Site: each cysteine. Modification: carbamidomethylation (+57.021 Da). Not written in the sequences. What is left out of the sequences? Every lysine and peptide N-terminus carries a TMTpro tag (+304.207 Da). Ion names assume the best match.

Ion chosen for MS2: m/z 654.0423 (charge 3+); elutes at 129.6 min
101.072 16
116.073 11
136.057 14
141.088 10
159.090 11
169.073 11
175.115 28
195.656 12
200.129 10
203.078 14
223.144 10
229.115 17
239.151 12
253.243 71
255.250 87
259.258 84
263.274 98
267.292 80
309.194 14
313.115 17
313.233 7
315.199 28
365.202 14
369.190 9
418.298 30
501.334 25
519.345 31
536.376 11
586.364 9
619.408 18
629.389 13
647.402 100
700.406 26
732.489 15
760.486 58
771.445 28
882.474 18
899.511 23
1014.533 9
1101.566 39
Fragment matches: y(5) = 586.36, y(6) = 700.41, y(7) = 771.45, y(8) = 899.51, y(9) = 1014.53, y(10) = 1101.57, b(1) = 418.30, b(2) = 519.35, b(3) = 647.40, b(4) = 760.49, y(8)-NH3 = 882.47, b(2)-H2O = 501.33, b(3)-H2O = 629.39, a(3) = 619.41, a(4) = 732.49, immonium Q = 101.07
Shortlist:
* ITQLVSDQANQVLAR, firm
Modifications: only the fixed ones
Elemental formula: C78[13C]7H147N23[15N]2O27
Calculated monoisotopic mass: 1959.1074 Da
Intensity explained: 40%
Bonds covered: 10 of 14
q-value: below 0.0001
Neutral mass: 1959.105 Da
Stretches of unproven order: Q11-R15

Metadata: The specimen is from Cricetulus griseus. Experimental condition: run type: fraction series; strain: CHO-K1 GS; material: cells; extract: tryptic peptides, high pH reversed-phase fraction; fraction: fraction 3. Digestion was done with trypsin. Instrument | timsTOF Pro.